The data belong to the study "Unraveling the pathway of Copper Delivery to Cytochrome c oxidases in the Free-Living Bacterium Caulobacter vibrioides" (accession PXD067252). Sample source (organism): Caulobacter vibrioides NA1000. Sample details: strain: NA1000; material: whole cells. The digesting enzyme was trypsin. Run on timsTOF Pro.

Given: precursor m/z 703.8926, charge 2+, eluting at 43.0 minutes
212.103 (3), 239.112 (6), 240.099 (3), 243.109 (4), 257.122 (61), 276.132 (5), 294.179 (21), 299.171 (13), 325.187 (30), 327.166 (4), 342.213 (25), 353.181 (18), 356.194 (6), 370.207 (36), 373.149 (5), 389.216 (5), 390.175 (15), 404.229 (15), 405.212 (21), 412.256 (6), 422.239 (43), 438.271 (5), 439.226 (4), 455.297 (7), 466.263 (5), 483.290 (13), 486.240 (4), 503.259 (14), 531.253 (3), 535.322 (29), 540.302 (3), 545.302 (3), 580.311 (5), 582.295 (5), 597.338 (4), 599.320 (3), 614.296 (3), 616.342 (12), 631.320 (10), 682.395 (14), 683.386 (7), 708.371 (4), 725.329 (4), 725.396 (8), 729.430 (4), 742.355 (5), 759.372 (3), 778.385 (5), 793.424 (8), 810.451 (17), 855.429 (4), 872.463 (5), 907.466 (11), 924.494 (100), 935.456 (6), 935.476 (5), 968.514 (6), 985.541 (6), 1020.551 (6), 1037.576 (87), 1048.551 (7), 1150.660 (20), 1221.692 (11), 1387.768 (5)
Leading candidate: ANALINQFIQFK [99%]
Precursor error: -0.8 ppm | Bonds covered: 9 of 11 | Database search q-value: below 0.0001 | Protein match: Type I secretion protein CdzA, transmembrane ATPase/peptidase (cdzA, A0A0H3C646) | Protein's organism: Caulobacter vibrioides | Precursor neutral mass: 1405.771 Da
Ion assignments:
  239.11 b3-H2O
  240.10 b3-NH3
  243.11 internal NQ
  257.12 b3
  276.13 internal QF
  294.18 y2
  299.17 internal NAL
  342.21 a4
  353.18 b4-NH3
  356.19 internal INQ
  370.21 b4
  389.22 internal QFI
  390.18 internal NQF
  404.23 y3-H2O
  405.21 y3-NH3
  412.26 internal NALI
  422.24 y3
  455.30 a5
  466.26 b5-NH3
  483.29 b5
  503.26 internal INQF
  535.32 y4
  580.31 b6-NH3
  597.34 b6
  682.40 y5
  708.37 b7-NH3
  725.40 b7
  793.42 y6-NH3
  810.45 y6
  855.43 b8-NH3
  872.46 b8
  907.47 y7-NH3
  924.49 y7
  968.51 b9-NH3
  985.54 b9
  1020.55 y8-NH3
  1037.58 y8
  1150.66 y9
  1221.69 y10